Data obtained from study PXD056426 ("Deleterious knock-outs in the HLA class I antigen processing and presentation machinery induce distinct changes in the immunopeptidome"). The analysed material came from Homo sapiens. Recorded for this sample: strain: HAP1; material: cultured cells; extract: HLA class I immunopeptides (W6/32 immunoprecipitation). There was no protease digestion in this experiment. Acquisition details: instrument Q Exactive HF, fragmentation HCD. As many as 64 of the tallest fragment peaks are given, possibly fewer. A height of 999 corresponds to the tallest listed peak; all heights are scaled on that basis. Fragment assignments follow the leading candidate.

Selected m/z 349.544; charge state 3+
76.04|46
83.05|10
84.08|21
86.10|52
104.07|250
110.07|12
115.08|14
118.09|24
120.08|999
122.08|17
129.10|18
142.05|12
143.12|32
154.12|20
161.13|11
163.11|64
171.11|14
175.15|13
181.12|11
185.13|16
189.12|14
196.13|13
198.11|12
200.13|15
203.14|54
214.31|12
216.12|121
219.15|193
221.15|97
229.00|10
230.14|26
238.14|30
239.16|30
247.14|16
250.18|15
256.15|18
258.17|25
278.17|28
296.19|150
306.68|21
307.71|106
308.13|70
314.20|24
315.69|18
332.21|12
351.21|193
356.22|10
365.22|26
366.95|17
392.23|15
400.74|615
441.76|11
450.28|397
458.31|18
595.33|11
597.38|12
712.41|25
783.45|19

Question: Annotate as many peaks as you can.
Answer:
118.09	y1+
189.12	y2+
458.31	y4+
307.71	y5++
365.22	y6++
400.74	y7++
450.28	y8++
247.14	b2+
171.11	y2-H2O+
597.38	y5-NH3+
712.41	y6-NH3+
356.22	y6-H2O++
783.45	y7-NH3+
392.23	y7-NH3++
441.76	y8-NH3++
219.15	a2+
86.10	immonium L/I
120.08	immonium F

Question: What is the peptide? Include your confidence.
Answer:
1) FVADRLRAV (0.99)

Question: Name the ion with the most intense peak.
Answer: Peak m/z 120.08 -> immonium F: the immonium ion of phenylalanine.

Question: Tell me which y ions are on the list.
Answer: y1, y2, y4, y5, y6, y7 and y8.